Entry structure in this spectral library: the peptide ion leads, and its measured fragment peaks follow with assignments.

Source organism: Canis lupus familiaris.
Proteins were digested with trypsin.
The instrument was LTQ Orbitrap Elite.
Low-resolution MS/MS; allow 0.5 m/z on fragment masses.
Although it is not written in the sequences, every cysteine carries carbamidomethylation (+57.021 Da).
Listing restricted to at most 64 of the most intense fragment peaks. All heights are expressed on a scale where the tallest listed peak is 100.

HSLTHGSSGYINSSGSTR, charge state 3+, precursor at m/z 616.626
351.58=8 360.65=9[b7(2+)] 412.26=12
420.09=9[y4] 423.54=18 432.64=13[b9(2+)]
457.50=9 478.20=8 491.30=12
496.79=9 500.22=35 501.10=12
505.24=12 507.15=23[y5] 508.56=8
514.27=74[b10(2+)] 528.17=11 531.02=8
557.21=11 562.00=26 562.86=17
566.11=8 570.69=28[b11(2+)] 571.37=9
576.23=24[b5] 577.34=12[b5 13C] 578.30=14
584.68=11 592.64=11 594.27=47[y6]
595.19=25 595.91=14 598.46=53
599.28=18 600.25=19 601.38=29
603.93=23 604.87=74 607.61=37
608.29=24[y12(2+)] 627.76=11[b12(2+) or y13-H2O(2+)] 628.42=9
648.85=9 662.16=9 671.38=20[b13(2+)]
688.09=8 705.77=10[y14(2+) or b14-H2O(2+)] 708.26=100[y7]
709.32=10[y7 13C] 728.14=8 774.96=8
788.17=14 790.85=7 792.64=12
794.43=8 803.08=7 804.16=15
821.53=18[y8] 822.56=9[y8 13C] 847.91=9
856.06=22[y17(2+)] 984.60=8[y9] 1027.57=20[b10]
1041.52=9[y10]
Conf.: 99%

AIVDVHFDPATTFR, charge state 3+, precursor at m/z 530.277
157.11=4 185.05=5[b2] 337.68=1
346.80=3[y6(2+)] 423.29=1[y3] 448.98=2
501.03=1 501.87=1 506.46=1
513.35=1 518.22=4 524.34=2
595.71=5[y10(2+)] 653.46=9[y11(2+)] 692.44=2[y6]
693.81=7[y12-H2O(2+)] 694.47=4 702.99=100[y12(2+)]
703.84=2 713.35=1 759.34=2
897.57=2[b8]
Conf.: 99%

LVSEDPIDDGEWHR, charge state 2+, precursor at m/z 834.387
294.20=6[y2-H2O] 332.13=10 407.34=10
409.30=9 429.15=7[b4] 441.39=8
457.37=7 489.39=6 498.36=14[y3]
499.19=7 522.27=15 523.37=7
526.21=7[b5-H2O] 529.17=5 540.34=15
544.37=15[b5] 549.32=42 550.39=15
557.47=23 558.31=7 562.62=13
588.41=6 617.50=33 618.45=14
620.34=7[y10(2+)] 659.48=7 662.48=11
669.45=20 670.47=5 684.37=34[y5]
687.45=18 688.35=9 704.53=23
705.39=10 719.59=13[y12-H2O(2+)] 728.43=54[y12(2+)]
754.35=7[b7] 757.29=5 778.17=12[y13(2+)]
789.57=6 791.70=7 797.76=10
798.53=10 799.36=30[y6] 812.90=9
815.54=100 816.47=40 817.39=13
819.49=10 869.57=8[b8] 899.04=6
910.73=5 914.53=24[y7] 934.30=16
984.59=5[b9] 1063.61=6 1085.58=13
1099.77=6 1106.57=6[y9-H2O] 1124.59=89[y9]
1125.64=27[y9 13C] 1239.61=21[y10] 1356.51=6
1455.73=7[y12]
Conf.: 99%

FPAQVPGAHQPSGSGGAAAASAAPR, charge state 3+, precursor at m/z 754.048
297.21=9 396.17=10[y4-H2O] 424.52=15
491.27=9 501.27=13[y5] 503.48=10
515.33=9[a5] 517.53=17[b10(2+)] 540.44=14
543.33=10[b5] 544.16=13 570.40=11
572.36=13[y6] 573.37=9 591.08=15
614.52=34[y15(2+)] 615.34=14 623.19=10
638.05=12[b13(2+)] 639.36=10 643.45=12[y7]
651.64=10 669.26=10 673.53=17
690.02=10 701.37=11 707.86=36
708.52=11 710.15=9[b15(2+)] 714.66=15
718.40=10 722.64=15 725.93=17
727.37=13 736.61=36 737.44=58
738.49=21 812.50=11 846.61=10
847.43=71 848.55=33 851.35=11
859.69=100[y20(2+)] 860.45=21 881.18=15
893.45=10 899.54=10[y11] 901.40=12
905.51=10[b9] 908.95=13[y21(2+)] 909.73=14
960.12=15 973.37=29[y22(2+)] 976.57=15
995.69=13 1008.72=23[y23(2+)] 1009.74=17
1033.67=12[b10] 1034.63=12 1057.97=11
1058.66=10 1227.76=16[y15] 1228.71=23
1414.72=22
Conf.: 99%